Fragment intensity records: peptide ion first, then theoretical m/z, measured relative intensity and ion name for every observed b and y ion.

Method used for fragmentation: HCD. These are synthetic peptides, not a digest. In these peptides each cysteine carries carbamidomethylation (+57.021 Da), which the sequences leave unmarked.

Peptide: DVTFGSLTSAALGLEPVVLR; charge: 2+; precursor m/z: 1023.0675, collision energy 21
1462.742   18% "b15"
1325.779   47% "y13"
1224.731   30% "y12"
1163.594   31% "b12"
1137.699   17% "y11"
1066.662   34% "y10"
1050.510   25% "b11"
995.625   36% "y9"
979.473   22% "b10"
882.541   100% "y8"
825.519   19% "y7"
821.404   12% "b8"
720.356   16% "b7"
712.435   50% "y6"
607.272   11% "b6"
583.393   59% "y5"
387.271   15% "y3"
288.203   25% "y2"
175.119   16% "y1"

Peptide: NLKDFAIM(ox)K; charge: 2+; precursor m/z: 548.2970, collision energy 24
981.544   2% "y8"
949.481   17% "b8"
868.460   100% "y7"
802.446   33% "b7"
740.365   90% "y6"
689.362   16% "b6"
625.338   36% "y5"
618.325   8% "b5"
491.276   36% "y8++"
478.269   9% "y4"
475.244   8% "b8++"
471.256   26% "b4"
434.733   75% "y7++"
407.232   11% "y3"
401.727   3% "b7++"
356.229   5% "b3"
294.148   41% "y2"
228.134   45% "b2"
147.113   22% "y1"

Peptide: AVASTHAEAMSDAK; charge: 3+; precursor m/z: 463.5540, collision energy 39
959.425   10% "y9"
822.366   58% "y8"
751.329   22% "y7"
622.286   20% "y6"
609.775   12% "y12++"
574.256   15% "y11++"
551.249   14% "y5"
480.216   39% "y9++"
420.209   30% "y4"
376.168   9% "y7++"
333.177   21% "y3"
218.150   93% "y2"
171.113   59% "b2"
167.092   11% "y3++"
147.113   100% "y1"

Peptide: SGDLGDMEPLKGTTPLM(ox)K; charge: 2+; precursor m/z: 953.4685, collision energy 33
1533.765   17% "y14"
1402.652   27% "b14"
1101.634   99% "y10"
1015.440   13% "b10"
891.497   28% "y8"
823.928   34% "y15++"
805.303   37% "b8"
763.402   30% "y7"
676.261   17% "b7"
545.220   38% "b6"
504.285   69% "y4"
294.148   45% "y2"
260.088   100% "b3"
147.113   30% "y1"

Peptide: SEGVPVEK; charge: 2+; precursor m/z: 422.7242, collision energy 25
757.409   3% "y7"
698.336   1% "b7"
628.366   100% "y6"
571.345   4% "y5"
569.293   1% "b6"
472.277   65% "y4"
470.225   1% "b5"
379.208   1% "y7++"
375.224   2% "y3"
373.172   5% "b4"
276.155   7% "y2"
274.103   17% "b3"
236.642   2% "y4++"
217.082   43% "b2"
147.113   3% "y1"